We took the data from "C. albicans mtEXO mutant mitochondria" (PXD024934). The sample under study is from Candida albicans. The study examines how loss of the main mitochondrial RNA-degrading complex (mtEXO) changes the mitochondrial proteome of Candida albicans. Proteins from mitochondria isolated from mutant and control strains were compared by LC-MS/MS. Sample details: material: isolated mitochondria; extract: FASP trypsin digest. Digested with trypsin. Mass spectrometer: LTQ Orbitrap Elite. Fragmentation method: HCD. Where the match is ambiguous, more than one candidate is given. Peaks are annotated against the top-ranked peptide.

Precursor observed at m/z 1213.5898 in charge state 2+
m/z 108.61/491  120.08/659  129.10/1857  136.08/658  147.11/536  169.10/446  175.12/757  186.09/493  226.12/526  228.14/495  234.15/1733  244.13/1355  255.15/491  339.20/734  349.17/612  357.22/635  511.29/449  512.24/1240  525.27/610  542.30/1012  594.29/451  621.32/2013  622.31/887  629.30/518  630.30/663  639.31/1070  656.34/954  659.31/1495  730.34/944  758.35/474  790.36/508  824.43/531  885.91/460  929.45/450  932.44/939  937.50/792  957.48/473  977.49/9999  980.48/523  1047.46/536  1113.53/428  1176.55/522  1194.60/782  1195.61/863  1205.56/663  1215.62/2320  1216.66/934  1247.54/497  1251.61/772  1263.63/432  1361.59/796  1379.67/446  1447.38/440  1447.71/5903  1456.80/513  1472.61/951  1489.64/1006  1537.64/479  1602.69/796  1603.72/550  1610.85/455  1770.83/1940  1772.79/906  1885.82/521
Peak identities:
y1: 147.11
y2: 234.15
y3: 349.17
y4: 512.24
y5: 659.31
y6: 730.34
y8: 932.44
y9: 1047.46
y11: 1247.54
y12: 1361.59
y13: 1489.64
y16: 1770.83
y16(2+): 885.91
b2: 244.13
b3: 357.22
b5: 542.30
b6: 656.34
b8: 824.43
b9: 937.50
y1-H2O: 129.10
y13-NH3: 1472.61
b2-H2O: 226.12
b3-H2O: 339.20
b5-NH3: 525.27
b6-NH3: 639.31
Imm-F: 120.08
Imm-Y: 136.08
Likeliest peptide: DKINANPAIQNAEDTTAFYDSK (confidence 0.99)
Molecular formula: C104H160N28O39
Share of listed intensity explained: 39%
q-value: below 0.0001
Taxon: Candida albicans
Precursor neutral mass: 2425.165 Da